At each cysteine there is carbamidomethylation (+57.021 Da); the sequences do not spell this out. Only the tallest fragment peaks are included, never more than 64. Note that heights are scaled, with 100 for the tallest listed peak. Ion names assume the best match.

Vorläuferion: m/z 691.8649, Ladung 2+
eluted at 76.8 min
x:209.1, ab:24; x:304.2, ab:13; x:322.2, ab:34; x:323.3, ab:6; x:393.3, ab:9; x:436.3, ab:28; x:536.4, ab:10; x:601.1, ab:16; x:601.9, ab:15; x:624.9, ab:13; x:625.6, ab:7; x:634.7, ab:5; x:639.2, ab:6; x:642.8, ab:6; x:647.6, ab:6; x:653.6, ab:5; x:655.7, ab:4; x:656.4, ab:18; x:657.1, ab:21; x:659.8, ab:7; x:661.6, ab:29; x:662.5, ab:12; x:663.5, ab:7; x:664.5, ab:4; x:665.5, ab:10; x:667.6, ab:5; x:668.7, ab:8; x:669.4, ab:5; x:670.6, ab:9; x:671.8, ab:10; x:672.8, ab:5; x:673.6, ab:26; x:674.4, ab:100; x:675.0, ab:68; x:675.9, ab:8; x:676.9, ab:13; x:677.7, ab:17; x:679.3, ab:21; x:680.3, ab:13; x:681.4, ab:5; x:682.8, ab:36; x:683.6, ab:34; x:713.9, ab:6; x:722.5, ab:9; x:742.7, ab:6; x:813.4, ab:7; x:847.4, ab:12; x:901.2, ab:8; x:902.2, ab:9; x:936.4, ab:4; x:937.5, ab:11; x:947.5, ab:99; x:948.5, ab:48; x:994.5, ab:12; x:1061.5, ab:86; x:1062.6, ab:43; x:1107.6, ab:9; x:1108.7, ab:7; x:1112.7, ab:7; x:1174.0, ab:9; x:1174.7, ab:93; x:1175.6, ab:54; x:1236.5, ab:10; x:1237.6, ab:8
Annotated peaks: y7 947.5; y9 1174.7; y8 1061.5; y9 M+1 1175.6; y7 M+1 948.5; y8 M+1 1062.6; precursor-H2O^2 682.8; b3 322.2; b4 436.3; b2 209.1; y10^2 656.4; b3-H2O 304.2; b8 994.5; b7 847.4; y4 536.4; b10 1236.5; y5 722.5; b9 1107.6; b10 M+1 1237.6; b9 M+1 1108.7
Interpretation: AHLNPQWFLEK - 99%
PTMs: none | Calculated mass: 1381.7143 Da | Error: +0.7 ppm | Matched intensity: 52% | Species: Saccharomyces cerevisiae | Observed mass: 1381.715 Da | Order taken from the database: P5-Q6

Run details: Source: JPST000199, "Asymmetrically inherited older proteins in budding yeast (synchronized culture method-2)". The material is from Saccharomyces cerevisiae. Virgin G1 cells cell-surface biotinylated, one synchronized cycle with stable-isotope amino acid labelling of new proteins; mothers and daughters separated; proteins fractionated (24 fractions) and analysed by LC-MS/MS on LTQ Orbitrap. The sample: run type: fraction series; material: mother cells; time: one synchronized cell cycle from virgin G1 cells; fraction: 15. Proteins were subjected to digestion with trypsin. Instrument of acquisition: LTQ Orbitrap. MS2 resolution: low (0.5 m/z tolerance).